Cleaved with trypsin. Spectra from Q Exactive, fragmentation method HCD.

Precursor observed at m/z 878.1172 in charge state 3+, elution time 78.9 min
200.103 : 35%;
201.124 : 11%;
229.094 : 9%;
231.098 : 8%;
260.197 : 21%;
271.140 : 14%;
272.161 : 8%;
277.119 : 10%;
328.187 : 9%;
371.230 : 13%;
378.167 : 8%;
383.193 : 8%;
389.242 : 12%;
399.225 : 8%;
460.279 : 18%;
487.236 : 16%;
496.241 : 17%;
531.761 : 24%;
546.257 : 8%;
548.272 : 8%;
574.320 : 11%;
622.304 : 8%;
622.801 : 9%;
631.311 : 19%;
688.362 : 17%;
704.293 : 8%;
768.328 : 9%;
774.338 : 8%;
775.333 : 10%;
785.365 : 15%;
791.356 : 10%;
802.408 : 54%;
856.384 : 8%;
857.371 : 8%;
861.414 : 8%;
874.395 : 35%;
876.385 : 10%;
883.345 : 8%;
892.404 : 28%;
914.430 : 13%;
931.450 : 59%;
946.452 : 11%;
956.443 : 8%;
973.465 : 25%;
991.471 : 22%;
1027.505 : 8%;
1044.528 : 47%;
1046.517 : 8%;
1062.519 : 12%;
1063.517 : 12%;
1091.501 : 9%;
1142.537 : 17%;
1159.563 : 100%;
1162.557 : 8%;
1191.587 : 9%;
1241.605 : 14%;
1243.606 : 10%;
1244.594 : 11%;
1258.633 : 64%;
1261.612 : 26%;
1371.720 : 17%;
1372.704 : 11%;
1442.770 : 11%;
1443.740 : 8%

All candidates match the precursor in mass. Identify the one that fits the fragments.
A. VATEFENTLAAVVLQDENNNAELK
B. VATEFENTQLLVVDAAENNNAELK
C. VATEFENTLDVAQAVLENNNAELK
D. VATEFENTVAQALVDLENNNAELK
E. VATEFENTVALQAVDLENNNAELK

(D)
The matched b and y ions number 11 for A, 11 for B, 12 for C, 19 for D and 16 for E.

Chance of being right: 99%
Peak labels:
AQ internal	200.103
TV internal	201.124
NN internal	229.094
TE internal	231.098
y2	260.197
AQA internal	271.140
b3	272.161
EF internal	277.119
LVD internal	328.187
y3-18	371.230
TEF internal	378.167
b4-18	383.193
y3	389.242
ALVD internal	399.225
y4	460.279
b5	548.272
y5	574.320
y6	688.362
b7-17	774.338
b7	791.356
y7	802.408
b8-18	874.395
b8	892.404
y8-17	914.430
y8	931.450
b9-18	973.465
b9	991.471
y9-17	1027.505
y9	1044.528
b10	1062.519
b10 isotope	1063.517
y10-17	1142.537
y10	1159.563
y11-17	1241.605
b12-18	1243.606
b12-17	1244.594
y11	1258.633
b12	1261.612
y12	1371.720
y13	1442.770